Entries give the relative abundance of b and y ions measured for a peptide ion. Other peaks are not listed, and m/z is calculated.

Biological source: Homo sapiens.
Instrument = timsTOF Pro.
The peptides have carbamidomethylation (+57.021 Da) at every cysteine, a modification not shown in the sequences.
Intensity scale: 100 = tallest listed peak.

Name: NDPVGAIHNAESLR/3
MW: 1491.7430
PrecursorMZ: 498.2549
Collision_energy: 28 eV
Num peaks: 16
288.20 11 y2
327.13 50 b3
345.18 23 y6^2
375.24 30 y3
413.71 52 y7^2
470.25 53 y8^2
504.28 43 y4
505.77 52 y9^2
534.28 49 y10^2
575.31 30 y5
583.82 38 y11^2
632.34 36 y12^2
689.36 100 y6
826.42 30 y7
1010.54 18 y9
1067.56 18 y10

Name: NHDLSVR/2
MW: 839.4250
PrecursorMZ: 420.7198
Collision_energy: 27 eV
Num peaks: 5
274.19 100 y2
367.14 33 b3
474.30 88 y4
589.33 34 y5
726.39 44 y6

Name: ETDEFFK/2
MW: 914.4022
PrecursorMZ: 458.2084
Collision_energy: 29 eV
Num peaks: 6
294.18 100 y2
346.12 29 b3
441.25 15 y3
570.29 23 y4
685.32 30 y5
786.37 23 y6

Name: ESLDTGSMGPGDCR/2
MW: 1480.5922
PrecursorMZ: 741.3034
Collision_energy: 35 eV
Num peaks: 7
335.15 57 y2
546.24 100 b5
604.25 75 y5
661.27 84 y6
792.31 50 y7
936.37 80 y9
1037.41 32 y10

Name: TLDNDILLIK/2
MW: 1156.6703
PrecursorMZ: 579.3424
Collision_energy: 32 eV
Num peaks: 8
330.17 88 b3
373.28 82 y3
559.24 56 b5
599.45 52 y5
828.52 53 y7
898.49 30 b8
943.55 100 y8
1056.63 29 y9

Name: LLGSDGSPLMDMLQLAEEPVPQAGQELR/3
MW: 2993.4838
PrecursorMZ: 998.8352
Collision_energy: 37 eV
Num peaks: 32
417.25 44 y3
449.74 77 y8^2
486.26 44 b5
543.28 42 b6
545.30 52 y4
547.80 78 y10^2
602.33 36 y5
612.32 58 y11^2
630.31 38 b7
673.36 38 y6
676.84 39 y12^2
712.36 23 y13^2
727.36 29 b8
768.90 45 y14^2
801.42 54 y7
832.93 63 y15^2
840.45 78 b9
898.47 77 y8
971.49 37 b10
997.54 51 y9
1086.51 48 b11
1094.60 100 y10
1183.10 26 y21^2
1217.55 20 b12
1223.64 46 y11
1312.64 22 y24^2
1330.64 27 b13
1352.68 32 y12
1423.72 51 y13
1458.70 21 b14
1536.80 17 y14
1571.78 44 b15

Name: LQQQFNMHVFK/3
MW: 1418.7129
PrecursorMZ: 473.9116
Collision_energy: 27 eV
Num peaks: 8
393.25 76 y3
498.27 100 b4
530.31 79 y4
645.34 9 b5
661.35 92 y5
775.39 70 y6
922.46 86 y7
1050.52 34 y8

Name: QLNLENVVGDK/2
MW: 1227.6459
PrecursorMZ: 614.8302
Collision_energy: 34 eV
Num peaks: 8
319.16 89 y3
517.30 90 y5
631.34 97 y6
712.36 22 b6
760.38 67 y7
873.47 58 y8
987.51 100 y9
1100.59 61 y10